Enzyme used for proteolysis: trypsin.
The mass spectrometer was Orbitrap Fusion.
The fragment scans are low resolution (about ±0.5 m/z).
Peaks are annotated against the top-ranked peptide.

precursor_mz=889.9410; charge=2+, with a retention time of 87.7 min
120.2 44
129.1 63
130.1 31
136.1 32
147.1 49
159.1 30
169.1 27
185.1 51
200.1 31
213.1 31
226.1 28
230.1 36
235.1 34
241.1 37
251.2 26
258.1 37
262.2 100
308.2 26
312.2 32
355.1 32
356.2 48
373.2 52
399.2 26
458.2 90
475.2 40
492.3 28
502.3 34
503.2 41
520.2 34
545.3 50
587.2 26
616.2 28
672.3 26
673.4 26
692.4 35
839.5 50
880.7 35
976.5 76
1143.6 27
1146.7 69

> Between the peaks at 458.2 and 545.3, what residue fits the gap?
The spacing of 87.1 matches serine (S), whose residue mass is 87.0.

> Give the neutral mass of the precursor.
It comes to 1777.867 Da, via (m/z − 1.00728) × 2.

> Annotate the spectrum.
* 147.1 = y1
* 262.2 = y2
* 458.2 = y4
* 545.3 = y5
* 692.4 = y6
* 839.5 = y7
* 976.5 = y8
* 1146.7 = y10
* 258.1 = b2
* 373.2 = b3
* 520.2 = b4
* 129.1 = y1-H2O
* 241.1 = b2-NH3
* 355.1 = b3-H2O
* 356.2 = b3-NH3
* 502.3 = b4-H2O
* 503.2 = b4-NH3
* 616.2 = b5-NH3
* 672.3 = b6-H2O
* 673.4 = b6-NH3
* 230.1 = a2
* 492.3 = a4
* 880.7 = prec-H2O++
* 120.2 = F immonium

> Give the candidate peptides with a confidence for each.
QEDFIGIHFFSPVDK
Conf.: secure, 99%

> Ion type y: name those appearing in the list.
y1, y2, y4, y5, y6, y7, y8 and y10.

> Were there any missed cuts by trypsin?
Count: 0.

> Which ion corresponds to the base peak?
Peak at m/z 262.2, assigned y2: the last 2 residues (DK), charge 1+.

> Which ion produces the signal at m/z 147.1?
The annotation at m/z 147.1 is y1, which stands for the last residue (K), charge 1+.